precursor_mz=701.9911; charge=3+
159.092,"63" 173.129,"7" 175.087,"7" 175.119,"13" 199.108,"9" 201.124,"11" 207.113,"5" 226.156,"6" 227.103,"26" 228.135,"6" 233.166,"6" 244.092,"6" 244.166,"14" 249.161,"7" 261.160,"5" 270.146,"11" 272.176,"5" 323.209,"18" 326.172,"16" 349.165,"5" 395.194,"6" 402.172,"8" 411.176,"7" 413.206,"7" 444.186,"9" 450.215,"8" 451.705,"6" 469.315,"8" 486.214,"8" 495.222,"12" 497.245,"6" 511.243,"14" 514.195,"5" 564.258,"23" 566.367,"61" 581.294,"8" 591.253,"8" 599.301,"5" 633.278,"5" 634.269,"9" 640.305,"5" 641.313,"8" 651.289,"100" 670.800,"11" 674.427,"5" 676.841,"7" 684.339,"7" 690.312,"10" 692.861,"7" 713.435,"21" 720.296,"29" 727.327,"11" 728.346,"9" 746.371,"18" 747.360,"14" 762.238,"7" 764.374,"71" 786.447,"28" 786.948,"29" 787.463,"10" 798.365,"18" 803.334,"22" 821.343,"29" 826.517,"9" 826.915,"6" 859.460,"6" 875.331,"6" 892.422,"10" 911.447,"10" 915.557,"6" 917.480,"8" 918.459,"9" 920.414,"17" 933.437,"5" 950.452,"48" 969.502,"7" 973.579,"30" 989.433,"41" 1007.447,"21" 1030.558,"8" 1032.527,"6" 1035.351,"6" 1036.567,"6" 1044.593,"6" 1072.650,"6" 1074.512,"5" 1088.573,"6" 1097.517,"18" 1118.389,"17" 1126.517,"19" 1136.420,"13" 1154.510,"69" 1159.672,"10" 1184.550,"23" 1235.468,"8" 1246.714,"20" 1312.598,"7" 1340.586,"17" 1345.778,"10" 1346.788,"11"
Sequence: RGDDFETVSFWLSNTC(pam)R - 0.90
Matched intensity: 51%; Bond coverage: 13 of 16; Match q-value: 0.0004; Protein: Unconventional myosin-Va (MYO5A, Q9Y4I1); Protein positions: 1547-1563; Protein's organism: Homo sapiens; Order taken from the database: R1-D4
Annotation: 651.289 (y5+); 764.374 (y6+); 1154.510 (b10+); 159.092 (immonium W); 950.452 (y7+); 989.433 (b9-H2O+); 821.343 (b7+); 720.296 (b6+); 1184.550 (y9+); 564.258 (y4+); 803.334 (b7-H2O+); 1007.447 (b9+); 1126.517 (a10+); 1097.517 (y8+); 1340.586 (b11+); 920.414 (b8+); 175.119 (y1+); 495.222 (b9-H2O++); 201.124 (TV internal); 670.800 (b11++); 892.422 (a8+); 444.186 (b4+); 634.269 (y5-NH3+); 591.253 (b5+); 402.172 (b7-H2O++); 450.215 (y3+); 173.129 (TV-CO internal); 411.176 (b7++); 175.087 (y2++); 1312.598 (a11+); 451.705 (b8-H2O++); 349.165 (y2+); 633.278 (y5-H2O+)

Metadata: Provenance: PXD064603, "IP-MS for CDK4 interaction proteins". Taxon: Homo sapiens. Recorded for this sample: strain: HEK-293T; material: cells; genotype: Flag empty vector; treatment: anti-Flag immunoprecipitation; time: 48 h after transfection; extract: Flag M2-agarose pull-down, SDS-PAGE. Proteins were digested with trypsin. Spectra from Orbitrap Fusion Lumos, fragmentation method HCD.